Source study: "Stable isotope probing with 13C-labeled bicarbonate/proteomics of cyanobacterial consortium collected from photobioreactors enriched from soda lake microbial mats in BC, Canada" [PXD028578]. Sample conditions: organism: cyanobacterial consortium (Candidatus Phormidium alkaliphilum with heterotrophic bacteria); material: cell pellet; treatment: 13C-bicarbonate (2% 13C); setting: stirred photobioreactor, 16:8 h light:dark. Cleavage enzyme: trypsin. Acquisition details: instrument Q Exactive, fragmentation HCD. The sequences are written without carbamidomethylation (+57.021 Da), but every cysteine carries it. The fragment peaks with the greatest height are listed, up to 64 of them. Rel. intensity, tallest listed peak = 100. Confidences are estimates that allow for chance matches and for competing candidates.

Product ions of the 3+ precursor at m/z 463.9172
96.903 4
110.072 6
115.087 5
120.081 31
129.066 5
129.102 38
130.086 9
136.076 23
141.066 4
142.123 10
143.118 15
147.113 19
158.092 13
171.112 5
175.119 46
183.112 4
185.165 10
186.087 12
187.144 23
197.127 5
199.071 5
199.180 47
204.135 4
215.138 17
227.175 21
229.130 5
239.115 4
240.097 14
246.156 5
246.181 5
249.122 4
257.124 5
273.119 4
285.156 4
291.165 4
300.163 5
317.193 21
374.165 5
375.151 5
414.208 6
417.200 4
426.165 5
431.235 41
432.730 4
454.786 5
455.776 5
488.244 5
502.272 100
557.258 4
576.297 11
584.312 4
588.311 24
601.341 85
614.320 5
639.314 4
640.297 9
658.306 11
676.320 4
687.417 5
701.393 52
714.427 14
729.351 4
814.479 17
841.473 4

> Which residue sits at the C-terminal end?
Arginine, i.e. R.

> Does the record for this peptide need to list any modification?
Yes. Present: deamidation on N4.

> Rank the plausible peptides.
ITSN(deam)ASTIVANAAR [98%]

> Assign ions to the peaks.
502.272 = y5, 601.341 = y6, 175.119 = y1, 431.235 = y4, 187.144 = a2, 317.193 = y3, 215.138 = b2, 143.118 = internal VA-CO, 714.427 = y7, 158.092 = y1-NH3, 186.087 = internal AN, 658.306 = b7-H2O, 414.208 = y4-NH3, 229.130 = y2-NH3, 171.112 = internal VA, 257.124 = internal ANA, 300.163 = y3-NH3, 246.156 = y2, 197.127 = b2-H2O, 375.151 = internal TSN(deam)A, 557.258 = b6-H2O, 285.156 = internal VAN, 676.320 = b7, 584.312 = y6-NH3, 417.200 = b4

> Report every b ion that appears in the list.
b2, b4 and b7.